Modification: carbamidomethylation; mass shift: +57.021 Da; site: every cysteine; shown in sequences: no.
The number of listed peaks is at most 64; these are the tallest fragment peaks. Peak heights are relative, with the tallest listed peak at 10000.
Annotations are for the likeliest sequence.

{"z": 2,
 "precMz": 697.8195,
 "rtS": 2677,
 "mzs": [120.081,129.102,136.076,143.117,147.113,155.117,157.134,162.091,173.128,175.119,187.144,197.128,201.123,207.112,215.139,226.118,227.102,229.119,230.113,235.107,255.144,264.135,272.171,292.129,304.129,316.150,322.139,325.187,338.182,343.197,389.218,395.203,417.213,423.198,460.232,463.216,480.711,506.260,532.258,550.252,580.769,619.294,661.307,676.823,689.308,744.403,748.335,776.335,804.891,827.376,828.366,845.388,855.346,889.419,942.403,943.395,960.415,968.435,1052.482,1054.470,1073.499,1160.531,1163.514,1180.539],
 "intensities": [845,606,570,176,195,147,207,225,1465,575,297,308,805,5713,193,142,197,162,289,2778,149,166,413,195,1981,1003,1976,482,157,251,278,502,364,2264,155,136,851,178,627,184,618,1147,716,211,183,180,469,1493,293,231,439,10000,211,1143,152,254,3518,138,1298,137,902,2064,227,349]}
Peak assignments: y1 +R (175.119); y2 +Y (338.182); y3 +G (395.203); y4 +H (532.258); y5 +S (619.294); y6 +E (748.335); y7 +P (845.388); y7²⁺ (423.198); y8 +D (960.415); y8²⁺ (480.711); y9 +I (1073.499); y10 +S (1160.531); y10²⁺ (580.769); b2 +SF (235.107); b3 +S (322.139); b5 +ID (550.252); y7-H2O (827.376); y7-NH3 (828.366); y8-H2O (942.403); y8-NH3 (943.395); b3-H2O (304.129); b4-H2O (417.213); a2 (207.112); prec-NH3²⁺ (689.308); internal SI-CO (173.128); internal SI (201.123); internal PE (227.102); internal ID (229.119); internal SID (316.150); internal FSID (463.216); immonium F (120.081); immonium Y (136.076)
Peptide: SFSIDPESHGYR (0.99)
PTMs: none | Monoisotopic mass: 1393.6262 Da | Error: -1.3 ppm | Explained intensity: 79% | Source protein: Fibrinogen C-terminal domain-containing protein (LOC127374614, A0A8C4DSV2) | Position in protein: 161-172 | Precursor neutral mass: 1393.624 Da | Termini: one end was not made by the enzyme | Order taken from the database: S1-F2

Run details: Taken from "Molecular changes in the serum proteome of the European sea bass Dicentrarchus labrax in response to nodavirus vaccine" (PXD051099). The sample analysed here came from Dicentrarchus labrax. Conditions of this sample: material: blood serum. Peptides were produced with trypsin as the protease. Instrument used: Orbitrap Exploris 480.